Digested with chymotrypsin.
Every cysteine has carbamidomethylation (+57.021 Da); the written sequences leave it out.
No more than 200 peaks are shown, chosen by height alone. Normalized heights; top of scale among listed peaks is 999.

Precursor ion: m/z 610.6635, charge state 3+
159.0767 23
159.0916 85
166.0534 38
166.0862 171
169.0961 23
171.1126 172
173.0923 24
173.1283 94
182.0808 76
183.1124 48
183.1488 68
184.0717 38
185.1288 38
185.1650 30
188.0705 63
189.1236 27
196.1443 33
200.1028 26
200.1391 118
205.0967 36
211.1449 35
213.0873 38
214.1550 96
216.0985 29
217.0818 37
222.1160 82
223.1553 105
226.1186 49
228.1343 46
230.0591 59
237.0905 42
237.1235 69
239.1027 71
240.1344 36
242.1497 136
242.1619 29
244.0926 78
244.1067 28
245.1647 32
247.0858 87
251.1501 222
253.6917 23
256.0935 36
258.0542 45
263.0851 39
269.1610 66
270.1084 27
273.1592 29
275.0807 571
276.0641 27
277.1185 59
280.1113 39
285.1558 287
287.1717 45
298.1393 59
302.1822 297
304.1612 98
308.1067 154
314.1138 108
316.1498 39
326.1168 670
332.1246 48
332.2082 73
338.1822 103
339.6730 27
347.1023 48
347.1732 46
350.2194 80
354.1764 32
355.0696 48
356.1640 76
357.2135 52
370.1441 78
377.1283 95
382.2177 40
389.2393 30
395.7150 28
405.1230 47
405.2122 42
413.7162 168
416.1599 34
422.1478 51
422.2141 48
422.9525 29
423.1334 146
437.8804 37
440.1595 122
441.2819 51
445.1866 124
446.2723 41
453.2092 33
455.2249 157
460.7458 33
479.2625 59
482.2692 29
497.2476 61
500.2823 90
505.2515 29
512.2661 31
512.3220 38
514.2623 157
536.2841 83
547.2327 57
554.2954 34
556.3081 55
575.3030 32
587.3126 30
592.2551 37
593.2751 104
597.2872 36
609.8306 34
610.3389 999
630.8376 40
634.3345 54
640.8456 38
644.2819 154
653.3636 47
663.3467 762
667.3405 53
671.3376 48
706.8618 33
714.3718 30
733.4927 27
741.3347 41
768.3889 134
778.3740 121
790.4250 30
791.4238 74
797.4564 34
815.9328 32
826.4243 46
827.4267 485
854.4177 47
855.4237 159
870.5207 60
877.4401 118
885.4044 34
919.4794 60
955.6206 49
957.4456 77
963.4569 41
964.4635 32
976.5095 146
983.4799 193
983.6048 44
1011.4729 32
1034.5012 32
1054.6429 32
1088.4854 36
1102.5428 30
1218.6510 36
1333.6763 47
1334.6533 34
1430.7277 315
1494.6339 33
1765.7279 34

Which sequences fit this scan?
- AKSIPDGGKVVDPIDRY, probability 0.99

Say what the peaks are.
182.0808 → y1
338.1822 → y2
453.2092 → y3
663.3467 → y5
778.3740 → y6
877.4401 → y7
976.5095 → y8
1218.6510 → y11
1333.6763 → y12
667.3405 → y12^2+
1430.7277 → y13
815.9328 → y15^2+
200.1391 → b2
287.1717 → b3
706.8618 → y13-H2O^2+
183.1124 → b2-NH3
269.1610 → b3-H2O

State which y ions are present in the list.
y1, y2, y3, y5, y6, y7, y8, y11, y12, y13 and y15.